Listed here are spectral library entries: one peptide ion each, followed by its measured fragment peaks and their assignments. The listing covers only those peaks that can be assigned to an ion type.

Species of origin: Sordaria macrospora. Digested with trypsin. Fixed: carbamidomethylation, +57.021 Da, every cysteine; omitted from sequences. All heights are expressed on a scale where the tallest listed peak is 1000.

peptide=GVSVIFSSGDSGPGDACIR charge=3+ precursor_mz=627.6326
(155.082) 69 int GP;
(157.097) 188 b2;
(159.112) 178 int VS-28;
(175.071) 62 int SS;
(175.119) 118 y1;
(187.108) 151 int VS;
(207.112) 95 int FS-28;
(226.118) 238 b3-18;
(233.164) 98 int IF-28;
(235.107) 65 int FS;
(244.128) 213 b3;
(260.089) 38 int SGD;
(261.159) 41 int IF;
(270.108) 67 int PGD;
(288.203) 42 y2;
(300.191) 65 int SVI;
(315.202) 37 a4;
(325.188) 336 b4-18;
(343.197) 112 b4;
(347.117) 124 int SSGD;
(394.689) 479 y7(2+);
(448.231) 180 y3;
(456.282) 48 b5;
(519.271) 625 y4;
(634.299) 287 y5;
(691.320) 635 y6;
(788.373) 1000 y7;
(845.394) 459 y8;
(932.426) 390 y9;
(1104.477) 211 y11;
(1191.507) 204 y12;
(1278.540) 227 y13
Conf.: very strong, 99%

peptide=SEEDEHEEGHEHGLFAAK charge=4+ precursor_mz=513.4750
(147.113) 313 y1;
(189.087) 840 a2;
(217.082) 382 b2;
(218.150) 167 y2;
(249.099) 81 int EH-18;
(267.109) 129 int EH;
(289.187) 82 y3;
(427.728) 76 y8-18(2+);
(436.254) 109 y4;
(606.362) 286 y6;
(743.421) 439 y7;
(872.455) 72 y8;
(1066.541) 94 y10;
(1195.591) 136 y11;
(1306.623) 172 y12-18;
(1324.623) 225 y12;
(1461.681) 626 y13;
(1572.717) 260 y14-18;
(1590.721) 78 y14;
(1705.739) 277 y15;
(1816.776) 1000 y16-18;
(1834.799) 554 y16
Conf.: very strong, 99%